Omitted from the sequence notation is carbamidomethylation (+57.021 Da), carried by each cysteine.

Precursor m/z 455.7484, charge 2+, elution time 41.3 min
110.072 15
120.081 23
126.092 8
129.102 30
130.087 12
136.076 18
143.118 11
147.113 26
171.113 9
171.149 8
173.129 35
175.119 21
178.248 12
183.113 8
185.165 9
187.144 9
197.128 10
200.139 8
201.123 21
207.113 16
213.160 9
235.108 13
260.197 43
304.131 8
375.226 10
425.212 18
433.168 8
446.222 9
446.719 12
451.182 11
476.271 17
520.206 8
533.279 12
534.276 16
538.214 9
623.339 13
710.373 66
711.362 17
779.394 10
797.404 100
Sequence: ISSFTDLK [confident]
Theoretical neutral mass: 909.4807 Da | Precursor error: +1.6 ppm | Matched intensity: 63% | Bond coverage: 7 of 7 | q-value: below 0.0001 | Precursor neutral mass: 909.482 Da | Stretches of unproven order: none
Fragment annotation:
- y7, 797.404
- y6, 710.373
- y2, 260.197
- a2, 173.129
- y1-H2O, 129.102
- y1, 147.113
- immonium F, 120.081
- b2, 201.123
- y4, 476.271
- internal SF-CO, 207.113
- y5, 623.339
- internal SF, 235.108
- y1-NH3, 130.087
- internal SFTD, 451.182
- y3, 375.226
- y7-H2O, 779.394
- b2-H2O, 183.113

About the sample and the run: Material from Moorella thermoacetica ATCC 39073 was analysed. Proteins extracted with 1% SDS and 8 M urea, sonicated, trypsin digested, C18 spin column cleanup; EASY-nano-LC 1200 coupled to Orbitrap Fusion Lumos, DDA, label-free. Conditions of this sample: strain: ATCC 39073. Digested with trypsin. Fragmentation was carried out by HCD, with Orbitrap Fusion Lumos as the instrument.